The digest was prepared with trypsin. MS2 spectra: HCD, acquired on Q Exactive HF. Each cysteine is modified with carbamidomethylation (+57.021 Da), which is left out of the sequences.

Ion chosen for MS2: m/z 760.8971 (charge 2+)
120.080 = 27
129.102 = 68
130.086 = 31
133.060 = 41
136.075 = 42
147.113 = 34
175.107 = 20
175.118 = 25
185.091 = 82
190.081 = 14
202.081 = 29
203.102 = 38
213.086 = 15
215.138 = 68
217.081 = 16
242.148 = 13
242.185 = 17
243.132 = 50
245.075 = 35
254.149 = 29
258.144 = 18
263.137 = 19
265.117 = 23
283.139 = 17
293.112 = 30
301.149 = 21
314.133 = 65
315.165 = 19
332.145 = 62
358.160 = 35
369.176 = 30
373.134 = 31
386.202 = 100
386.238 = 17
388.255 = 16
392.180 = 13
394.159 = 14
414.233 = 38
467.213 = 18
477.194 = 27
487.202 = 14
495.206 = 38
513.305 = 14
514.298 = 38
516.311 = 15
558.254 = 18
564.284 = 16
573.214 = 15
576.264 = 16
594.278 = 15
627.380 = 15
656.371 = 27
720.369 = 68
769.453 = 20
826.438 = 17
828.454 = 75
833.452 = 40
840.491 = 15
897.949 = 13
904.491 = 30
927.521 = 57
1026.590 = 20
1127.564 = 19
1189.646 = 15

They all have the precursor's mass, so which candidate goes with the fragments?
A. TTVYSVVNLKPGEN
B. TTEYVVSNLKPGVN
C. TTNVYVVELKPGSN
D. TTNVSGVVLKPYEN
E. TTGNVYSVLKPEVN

Candidate B: TTEYVVSNLKPGVN.

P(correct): 99%
Matched peaks:
m/z 386.202: y4
m/z 185.091: b2-H2O
m/z 828.454: y8
m/z 314.133: b3-H2O
m/z 332.145: b3
m/z 927.521: y9
m/z 136.075: immonium Y
m/z 133.060: y1
m/z 203.102: b2
m/z 414.233: int. VSNL
m/z 514.298: y5
m/z 495.206: b4
m/z 369.176: y4-NH3
m/z 293.112: int. EY
m/z 202.081: int. SN
m/z 254.149: int. PGV
m/z 477.194: b4-H2O
m/z 265.117: int. EY-CO
m/z 301.149: int. VSN
m/z 175.107: a2
m/z 1026.590: y10
m/z 263.137: int. YV
m/z 315.165: int. SNL
m/z 467.213: a4
m/z 283.139: int. VSN-H2O
m/z 242.185: int. LK
m/z 576.264: b5-H2O
m/z 594.278: b5
m/z 1189.646: y11
m/z 627.380: y6
m/z 394.159: int. TEY
m/z 392.180: int. EYV